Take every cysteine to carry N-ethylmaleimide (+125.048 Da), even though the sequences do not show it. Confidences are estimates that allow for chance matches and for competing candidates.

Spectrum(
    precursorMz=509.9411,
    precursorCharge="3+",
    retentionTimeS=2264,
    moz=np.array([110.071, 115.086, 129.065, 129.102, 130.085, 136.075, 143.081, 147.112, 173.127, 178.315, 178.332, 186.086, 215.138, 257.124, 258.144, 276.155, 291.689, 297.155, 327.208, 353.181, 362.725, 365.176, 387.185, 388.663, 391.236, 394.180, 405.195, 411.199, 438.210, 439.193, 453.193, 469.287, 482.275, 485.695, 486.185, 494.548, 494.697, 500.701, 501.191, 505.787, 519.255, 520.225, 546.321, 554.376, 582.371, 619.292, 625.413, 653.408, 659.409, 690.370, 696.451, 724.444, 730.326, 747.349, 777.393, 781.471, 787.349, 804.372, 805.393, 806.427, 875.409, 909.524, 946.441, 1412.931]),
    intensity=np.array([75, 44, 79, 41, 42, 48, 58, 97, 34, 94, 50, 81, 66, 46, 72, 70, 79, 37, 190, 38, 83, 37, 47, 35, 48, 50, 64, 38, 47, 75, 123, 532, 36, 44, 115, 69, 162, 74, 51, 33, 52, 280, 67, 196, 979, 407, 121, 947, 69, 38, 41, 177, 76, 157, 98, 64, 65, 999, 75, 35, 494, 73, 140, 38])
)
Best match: RAALGLAAGQVDEEK 99%
Share of listed intensity explained: 80%; Cleavages seen: 10 of 14; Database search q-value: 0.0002; Neutral mass: 1526.801 Da; Order taken from the database: R1-G5
Fragment matches:
int AA-CO 115.086
int AG 129.065
y1-H2O 129.102
y1-NH3 130.085
int AA 143.081
y1 147.112
int GQ 186.086
int AGQ 257.124
y2-H2O 258.144
y2 276.155
b6(2+) 291.689
b7(2+) 327.208
b8(2+) 362.725
y6-H2O(2+) 365.176
y3-H2O 387.185
b9(2+) 391.236
y7-NH3(2+) 394.180
y3 405.195
y8(2+) 438.210
b5 469.287
y4 520.225
a6 554.376
b6 582.371
y5 619.292
a7 625.413
b7 653.408
a8 696.451
b8 724.444
y6-NH3 730.326
y6 747.349
b9 781.471
y7-NH3 787.349
y7 804.372
y8 875.409
b10 909.524
y9 946.441

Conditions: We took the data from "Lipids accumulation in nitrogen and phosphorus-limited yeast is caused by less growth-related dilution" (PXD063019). Organisms in this study: Yarrowia lipolytica and Rhodotorula toruloides. Sample conditions: strain: IFO0880; material: cells; method: label-free data-dependent acquisition, Orbitrap Fusion Lumos. Digest: trypsin. Fragmentation method: HCD.